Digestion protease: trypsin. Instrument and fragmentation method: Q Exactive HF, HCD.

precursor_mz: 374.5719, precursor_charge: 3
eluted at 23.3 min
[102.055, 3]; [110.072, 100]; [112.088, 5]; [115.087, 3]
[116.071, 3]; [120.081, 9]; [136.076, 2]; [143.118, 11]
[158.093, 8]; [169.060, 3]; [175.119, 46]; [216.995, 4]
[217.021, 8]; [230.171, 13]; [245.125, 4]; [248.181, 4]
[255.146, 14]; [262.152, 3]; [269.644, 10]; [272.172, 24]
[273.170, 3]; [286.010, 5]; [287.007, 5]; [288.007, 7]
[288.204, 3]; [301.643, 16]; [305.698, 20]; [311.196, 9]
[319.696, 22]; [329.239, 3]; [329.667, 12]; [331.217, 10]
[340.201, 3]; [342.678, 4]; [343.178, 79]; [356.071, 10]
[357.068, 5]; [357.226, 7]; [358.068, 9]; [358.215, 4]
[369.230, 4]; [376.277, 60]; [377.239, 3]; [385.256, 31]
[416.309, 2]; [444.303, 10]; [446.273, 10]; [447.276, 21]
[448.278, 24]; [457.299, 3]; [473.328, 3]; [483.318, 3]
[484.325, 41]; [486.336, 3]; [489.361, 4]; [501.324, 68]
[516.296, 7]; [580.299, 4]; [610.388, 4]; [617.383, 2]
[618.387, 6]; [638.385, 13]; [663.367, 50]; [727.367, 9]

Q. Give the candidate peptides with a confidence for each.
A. [TMT6plex]-TLGHVIPR (confidence 99%)

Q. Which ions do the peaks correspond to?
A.
imm H	110.072
imm R-NH3	112.088
y1-NH3+	158.093
y1+	175.119
intact tag	230.171
y2-NH3+	255.146
y2+	272.172
y5++	311.196
b4++	319.696
b1+	331.217
b5++	369.230
y3+	385.256
a2+	416.309
b2+	444.303
internal-HVIP	447.276
a3+	473.328
b3-H2O+	483.318
y4+	484.325
b3+	501.324
a4+	610.388
b4+	638.385